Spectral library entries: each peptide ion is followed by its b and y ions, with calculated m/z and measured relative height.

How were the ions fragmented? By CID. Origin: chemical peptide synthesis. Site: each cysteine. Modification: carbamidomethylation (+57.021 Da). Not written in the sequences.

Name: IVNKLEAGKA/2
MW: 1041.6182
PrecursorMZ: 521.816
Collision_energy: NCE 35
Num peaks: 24
213.1598 8 b2
218.1499 1 y2
238.1292 1 y5^2+
275.1714 2 y3
327.2027 3 b3
346.2085 10 y4
349.2158 1 b6^2+
358.7187 1 y7^2+
384.7343 1 b7^2+
413.2451 1 b8^2+
415.7402 19 y8^2+
455.2976 6 b4
465.2744 100 y9^2+
475.2511 5 y5
477.2926 17 b9^2+
568.3817 3 b5
588.3351 12 y6
697.4243 10 b6
716.4301 5 y7
768.4614 6 b7
825.4828 6 b8
830.4730 25 y8
929.5414 3 y9
953.5778 1 b9

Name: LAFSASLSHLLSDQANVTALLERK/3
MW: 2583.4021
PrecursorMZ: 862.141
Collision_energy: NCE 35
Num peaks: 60
273.1739 1 y4^2+
303.2139 6 y2
332.1969 3 b3
365.2345 1 y6^2+
415.7584 4 y7^2+
419.2289 2 b4
432.2565 6 y3
457.7402 2 b9^2+
465.2926 2 y8^2+
490.2660 3 b5
514.2822 4 b10^2+
522.3140 6 y9^2+
545.3406 15 y4
570.8242 5 b11^2+
577.2980 4 b6
614.3402 5 b12^2+
621.8619 32 y11^2+
658.4246 18 y5
679.3754 11 y12^2+
690.3821 8 b7
722.8914 26 y13^2+
729.4617 23 y6
771.4016 22 b15^2+
777.4141 8 b8
779.4334 25 y14^2+
828.4230 20 b16^2+
830.5094 66 y7
835.9754 27 y15^2+
877.9572 10 b17^2+
904.5049 32 y16^2+
914.4730 12 b9
928.4811 7 b18^2+
929.5778 14 y8
948.0209 82 y17^2+
963.9996 4 b19^2+
1004.5629 47 y18^2+
1020.5416 5 b20^2+
1027.5571 19 b10
1043.6207 27 y9
1048.0790 100 y19^2+
1077.0837 7 b21^2+
1083.5975 39 y20^2+
1114.6578 20 y10
1140.6411 29 b11
1141.6050 11 b22^2+
1200.6477 62 y22^2+
1219.6555 16 b23^2+
1227.6732 10 b12
1236.1663 10 y23^2+
1242.7164 8 y11
1342.7002 16 b13
1357.7434 4 y12
1444.7754 6 y13
1470.7587 4 b14
1541.7958 5 b15
1557.8595 2 y14
1655.8387 3 b16
1754.9072 2 b17
1855.9548 1 b18
1926.9919 1 b19

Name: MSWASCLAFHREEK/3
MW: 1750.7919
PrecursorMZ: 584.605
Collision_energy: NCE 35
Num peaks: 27
203.1026 1 y3^2+
219.0798 5 b2
276.1554 2 y2
281.1532 1 y4^2+
405.1591 3 b3
405.1980 3 y3
423.2169 1 y6^2+
476.1962 6 b4
515.2775 1 y8^2+
561.2991 2 y4
563.2283 4 b5
596.2573 1 b10^2+
638.8088 32 y10^2+
674.3079 40 b11^2+
674.3273 40 y11^2+
698.3580 1 y5
738.8292 6 b12^2+
767.3670 100 y12^2+
803.3505 3 b13^2+
810.8830 77 y13^2+
836.3430 1 b7
845.4265 1 y6
907.3801 1 b8
916.4636 1 y7
1054.4485 1 b9
1191.5074 1 b10
1276.6102 1 y10

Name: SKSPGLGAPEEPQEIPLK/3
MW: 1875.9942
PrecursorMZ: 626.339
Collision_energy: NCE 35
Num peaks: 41
179.1284 1 y3^2+
216.1343 3 b2
229.1239 1 b5^2+
235.6705 1 y4^2+
260.1969 1 y2
300.1918 1 y5^2+
303.1663 2 b3
314.1767 1 b7^2+
349.6952 4 b8^2+
357.2496 27 y3
364.2211 1 y6^2+
398.2216 2 b9^2+
400.2191 3 b4
412.7475 47 y7^2+
457.2405 4 b5
470.3337 9 y4
477.2687 2 y8^2+
527.2642 18 b11^2+
570.3246 11 b6
575.7906 3 b12^2+
590.3164 100 y10^2+
599.3763 7 y5
639.8199 1 b13^2+
654.3457 6 y12^2+
698.3832 39 b8
704.3412 2 b14^2+
727.4349 4 y6
739.3985 1 y14^2+
760.8832 23 b15^2+
787.9249 12 y15^2+
795.4359 2 b9
824.4876 39 y7
831.4409 13 y16^2+
865.9516 4 b17^2+
895.4883 3 y17^2+
924.4785 6 b10
953.5302 5 y8
1053.5211 22 b11
1082.5729 2 y9
1179.6256 6 y10
1250.6627 1 y11

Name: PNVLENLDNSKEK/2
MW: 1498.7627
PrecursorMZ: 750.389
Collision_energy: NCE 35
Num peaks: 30
212.1030 10 b2
276.1554 7 y2
311.1714 52 b3
360.6798 1 y6^2+
404.2504 5 y3
417.2218 1 y7^2+
424.2554 20 b4
474.2433 2 y8^2+
491.2824 13 y4
553.2980 25 b5
595.3066 7 y10^2+
605.3253 69 y5
612.8146 2 b11^2+
644.8408 32 y11^2+
667.3409 12 b6
677.3359 21 b12^2+
701.8622 47 y12^2+
720.3522 50 y6
780.4250 16 b7
833.4363 29 y7
895.4520 45 b8
947.4792 100 y8
1009.4949 7 b9
1076.5219 97 y9
1096.5270 6 b10
1189.6060 86 y10
1224.6219 16 b11
1288.6743 28 y11
1353.6644 12 b12
1402.7173 3 y12

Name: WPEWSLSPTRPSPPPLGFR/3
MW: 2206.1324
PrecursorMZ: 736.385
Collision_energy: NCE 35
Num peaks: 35
284.1393 5 b2
295.1765 1 y5^2+
322.1874 1 y2
343.7029 2 y6^2+
379.2088 1 y3
392.2292 4 y7^2+
413.1819 12 b3
484.2716 2 y9^2+
492.2929 1 y4
562.3222 2 y10^2+
589.3456 3 y5
599.2612 5 b4
612.8460 4 y11^2+
620.8091 8 b10^2+
661.3724 67 y12^2+
669.3355 12 b11^2+
686.2933 7 b5
686.3984 7 y6
704.8884 100 y13^2+
761.3779 59 b13^2+
761.4304 59 y14^2+
783.4512 8 y7
799.3774 3 b6
804.9465 74 y15^2+
858.4307 1 b15^2+
870.4832 3 y8
886.4094 3 b7
914.9727 2 b16^2+
943.4834 2 b17^2+
967.5359 18 y9
1123.6371 1 y10
1224.6848 1 y11
1321.7375 1 y12
1408.7695 1 y13
1618.8013 1 b14

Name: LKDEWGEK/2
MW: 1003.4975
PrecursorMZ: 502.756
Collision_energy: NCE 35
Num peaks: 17
147.1128 1 y1
242.1863 9 b2
260.1317 1 y4^2+
276.1554 1 y2
333.1768 4 y3
357.2133 4 b3
365.1819 1 b6^2+
429.7032 1 b7^2+
446.2140 35 y7^2+
486.2558 4 b4
519.2562 12 y4
648.2988 10 y5
672.3351 2 b5
729.3566 1 b6
763.3257 100 y6
858.3992 7 b7
891.4207 6 y7

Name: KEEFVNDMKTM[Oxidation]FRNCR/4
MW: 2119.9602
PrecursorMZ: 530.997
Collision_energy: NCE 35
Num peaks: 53
168.0784 1 y2^2+
175.1190 17 y1
194.0974 1 b3^2+
202.4361 1 y4^3+
225.0999 6 y3^2+
258.1448 10 b2
267.6316 1 b4^2+
300.4707 4 y6^3+
303.1505 7 y4^2+
317.1658 3 b5^2+
334.1532 3 y7^3+
335.1496 3 y2
374.1872 9 b6^2+
374.5147 9 b9^3+
376.6847 13 y5^2+
387.1874 8 b3
408.1973 7 b10^3+
431.7007 18 b7^2+
449.1925 7 y3
450.2024 32 y6^2+
457.2091 11 b11^3+
496.8883 32 y11^3+
497.2209 32 b8^2+
500.7262 95 y7^2+
506.2319 29 b12^3+
534.2559 6 b4
558.2656 17 b13^3+
561.2684 7 b9^2+
564.7737 41 y8^2+
578.9340 51 y13^3+
596.2799 15 b14^3+
605.2936 16 y4
611.7922 24 b10^2+
621.9481 48 y14^3+
630.2939 33 y9^2+
633.3243 25 b5
649.6234 22 b15^3+
664.9623 100 y15^3+
685.3099 5 b11^2+
687.8074 15 y10^2+
744.8289 22 y11^2+
747.3672 7 b6
752.3621 2 y5
794.3631 15 y12^2+
862.3941 32 b7
867.8973 12 y13^2+
899.3975 1 y6
932.4186 3 y14^2+
993.4346 2 b8
996.9399 1 y15^2+
1000.4451 1 y7
1222.5773 1 b10
1259.5806 1 y9

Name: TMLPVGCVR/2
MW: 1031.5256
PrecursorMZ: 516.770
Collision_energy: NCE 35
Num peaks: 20
175.1190 1 y1
233.0954 33 b2
246.1234 1 y4^2+
274.1874 1 y2
295.6576 1 y5^2+
344.1840 15 y6^2+
346.1795 32 b3
400.7260 39 y7^2+
434.2180 1 y3
443.2323 1 b4
466.2462 1 y8^2+
491.2395 5 y4
542.3007 2 b5
590.3079 2 y5
599.3221 1 b6
687.3607 100 y6
759.3528 1 b7
800.4447 23 y7
858.4212 1 b8
931.4852 1 y8

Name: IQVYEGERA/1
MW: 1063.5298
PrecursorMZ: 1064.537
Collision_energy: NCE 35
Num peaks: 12
341.2183 6 b3
375.1987 2 y3
432.2201 100 y4
504.2816 2 b4
561.2627 7 y5
633.3243 13 b5
690.3457 5 b6
724.3260 9 y6
819.3883 11 b7
823.3945 14 y7
951.4531 6 y8
975.4894 83 b8

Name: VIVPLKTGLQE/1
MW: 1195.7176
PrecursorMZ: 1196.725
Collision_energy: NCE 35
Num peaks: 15
389.2031 1 y3
409.2809 1 b4
446.2245 1 y4
522.3650 2 b5
547.2722 3 y5
650.4600 3 b6
675.3672 17 y6
751.5076 13 b7
788.4512 2 y7
808.5291 7 b8
885.5040 100 y8
921.6132 19 b9
984.5724 25 y9
1049.6718 32 b10
1097.6565 1 y10

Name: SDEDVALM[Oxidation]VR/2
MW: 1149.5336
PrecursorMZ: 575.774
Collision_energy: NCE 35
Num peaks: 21
175.1190 5 y1
203.0663 4 b2
274.1874 16 y2
303.1756 1 y5^2+
332.1089 5 b3
352.7098 1 y6^2+
410.2233 1 y7^2+
421.2228 41 y3
447.1358 14 b4
474.7446 9 y8^2+
532.2581 1 y9^2+
534.3068 48 y4
546.2042 53 b5
605.3439 100 y5
617.2413 23 b6
704.4124 16 y6
730.3254 22 b7
819.4393 14 y7
877.3608 13 b8
948.4819 7 y8
976.4292 11 b9

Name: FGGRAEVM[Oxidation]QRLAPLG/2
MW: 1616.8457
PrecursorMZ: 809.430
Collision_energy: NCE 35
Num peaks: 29
262.1186 1 b3
286.1761 55 y3
357.2133 14 y4
418.2197 36 b4
451.2498 1 y8^2+
470.2973 2 y5
489.2568 13 b5
500.7841 1 y9^2+
565.3054 5 y10^2+
574.7851 65 b10^2+
618.2994 100 b6
626.3984 35 y6
631.3271 16 b11^2+
666.8457 83 b12^2+
678.8745 11 y12^2+
707.3852 36 y13^2+
715.3721 15 b13^2+
717.3679 31 b7
735.8959 34 y14^2+
754.4570 31 y7
864.4033 13 b8
901.4924 22 y8
992.4619 8 b9
1000.5608 67 y9
1129.6034 18 y10
1148.5630 4 b10
1200.6405 38 y11
1261.6470 1 b11
1332.6841 2 b12

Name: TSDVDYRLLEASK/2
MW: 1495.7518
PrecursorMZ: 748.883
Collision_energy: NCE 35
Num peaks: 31
234.1448 11 y2
304.1139 14 b3
305.1819 35 y3
403.1823 4 b4
419.1905 3 b7^2+
434.2245 19 y4
475.7325 1 b8^2+
490.2822 56 y8^2+
518.2093 23 b5
532.2745 2 b9^2+
547.3086 14 y5
547.7957 14 y9^2+
597.3299 80 y10^2+
632.3144 4 b11^2+
654.8433 41 y11^2+
660.3926 12 y6
675.8304 15 b12^2+
681.2726 2 b6
698.3594 19 y12^2+
816.4938 14 y7
837.3737 16 b7
950.4578 14 b8
979.5571 100 y8
1063.5419 49 b9
1094.5841 34 y9
1192.5845 85 b10
1193.6525 43 y10
1263.6216 52 b11
1308.6794 8 y11
1350.6536 35 b12
1395.7114 1 y12